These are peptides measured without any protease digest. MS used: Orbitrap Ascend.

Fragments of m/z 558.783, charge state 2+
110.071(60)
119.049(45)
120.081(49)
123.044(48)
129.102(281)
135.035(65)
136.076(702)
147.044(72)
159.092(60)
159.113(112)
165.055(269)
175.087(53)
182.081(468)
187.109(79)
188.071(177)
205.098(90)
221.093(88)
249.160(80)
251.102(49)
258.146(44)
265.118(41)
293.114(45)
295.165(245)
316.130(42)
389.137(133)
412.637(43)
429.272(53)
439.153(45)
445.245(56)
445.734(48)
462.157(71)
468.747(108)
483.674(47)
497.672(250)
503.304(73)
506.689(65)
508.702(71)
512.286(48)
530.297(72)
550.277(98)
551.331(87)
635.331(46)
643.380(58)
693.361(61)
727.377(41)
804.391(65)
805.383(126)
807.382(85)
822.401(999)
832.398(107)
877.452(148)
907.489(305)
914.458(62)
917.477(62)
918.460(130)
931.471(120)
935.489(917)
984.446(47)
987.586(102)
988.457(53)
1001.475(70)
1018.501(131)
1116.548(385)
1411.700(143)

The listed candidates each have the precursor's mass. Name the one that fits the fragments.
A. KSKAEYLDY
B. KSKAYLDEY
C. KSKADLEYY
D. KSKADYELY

The answer is D, KSKADYELY.

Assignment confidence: 99%
Fragment matches: 182.081 [y1+]; 295.165 [y2+]; 988.457 [y8+]; 530.297 [b5+]; 693.361 [b6+]; 822.401 [b7+]; 935.489 [b8+]; 512.286 [b5-H2O+]; 804.391 [b7-H2O+]; 805.383 [b7-NH3+]; 917.477 [b8-H2O+]; 918.460 [b8-NH3+]; 907.489 [a8+]; 550.277 [p-NH3++]; 265.118 [internal YE-CO]; 293.114 [internal YE]; 136.076 [imm(Y)]